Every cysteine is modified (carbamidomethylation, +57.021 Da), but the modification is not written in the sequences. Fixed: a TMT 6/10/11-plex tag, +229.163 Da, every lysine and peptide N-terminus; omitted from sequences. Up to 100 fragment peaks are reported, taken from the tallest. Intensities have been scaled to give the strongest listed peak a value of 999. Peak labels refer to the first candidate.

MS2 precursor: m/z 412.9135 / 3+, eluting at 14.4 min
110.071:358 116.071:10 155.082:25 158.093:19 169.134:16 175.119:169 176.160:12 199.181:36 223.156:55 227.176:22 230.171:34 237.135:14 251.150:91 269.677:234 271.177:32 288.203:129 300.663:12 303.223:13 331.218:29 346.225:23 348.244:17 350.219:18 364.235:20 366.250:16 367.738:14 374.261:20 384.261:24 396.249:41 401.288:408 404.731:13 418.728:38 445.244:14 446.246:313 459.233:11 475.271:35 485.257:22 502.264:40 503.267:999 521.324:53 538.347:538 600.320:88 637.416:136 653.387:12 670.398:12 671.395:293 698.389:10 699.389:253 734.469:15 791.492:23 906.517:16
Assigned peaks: imm. H = 110.071; int GP = 155.082; y1-NH3+ = 158.093; y1+ = 175.119; int LI-CO = 199.181; int HL-CO = 223.156; int LI = 227.176; tag ion = 230.171; int VH = 237.135; int HL = 251.150; y4++ = 269.677; y2-NH3+ = 271.177; y2+ = 288.203; a1+ = 303.223; b1+ = 331.218; int VHL = 350.219; int HLI = 364.235; y6++ = 367.738; y3-NH3+ = 384.261; y7++ = 396.249; y3+ = 401.288; b6++ = 418.728; b2+ = 446.246; b7++ = 475.271; b3-H2O+ = 485.257; b3+ = 503.267; y4-NH3+ = 521.324; y4+ = 538.347; b4+ = 600.320; y5+ = 637.416; a5+ = 671.395; b5+ = 699.389; y6+ = 734.469; y7+ = 791.492; y8+ = 906.517
Peptide matches:
1. TDGPVHLIR [secure]
PTMs: only the fixed ones; Mass error: -0.2 ppm; Bonds covered: 8 of 8; From protein: SRCR domain-containing protein (CHLRE_06g296300v5, A0A2K3DQM2); Location: 37-45; Species: Chlamydomonas reinhardtii

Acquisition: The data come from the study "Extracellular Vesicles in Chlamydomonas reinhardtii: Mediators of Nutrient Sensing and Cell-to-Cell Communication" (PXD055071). The analysed material came from Chlamydomonas reinhardtii. Sample conditions: material: extracellular vesicles from culture medium. The protease here was trypsin. Fragmentation was carried out by HCD, with Orbitrap Fusion as the instrument.